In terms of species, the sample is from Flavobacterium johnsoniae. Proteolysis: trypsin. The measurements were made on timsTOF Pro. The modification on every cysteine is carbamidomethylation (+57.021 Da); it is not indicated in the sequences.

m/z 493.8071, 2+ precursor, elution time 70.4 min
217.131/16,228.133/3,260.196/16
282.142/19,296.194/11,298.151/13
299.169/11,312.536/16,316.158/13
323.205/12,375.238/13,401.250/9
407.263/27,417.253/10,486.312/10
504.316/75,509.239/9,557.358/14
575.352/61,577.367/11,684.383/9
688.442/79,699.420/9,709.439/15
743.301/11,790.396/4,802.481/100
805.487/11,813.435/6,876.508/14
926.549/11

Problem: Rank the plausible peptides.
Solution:
1) AINIAPFIK (prob. 99%)

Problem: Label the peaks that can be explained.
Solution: y2 +IK at 260.196 | y3 +F at 407.263 | y4 +P at 504.316 | y5 +A at 575.352 | y6 +I at 688.442 | y7 +N at 802.481 | b3 +AIN at 299.169 | b3-NH3 at 282.142 | int(IN) at 228.133

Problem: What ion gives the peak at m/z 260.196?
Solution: For m/z 260.196, the assignment is y2: the last 2 residues (IK), charge 1+.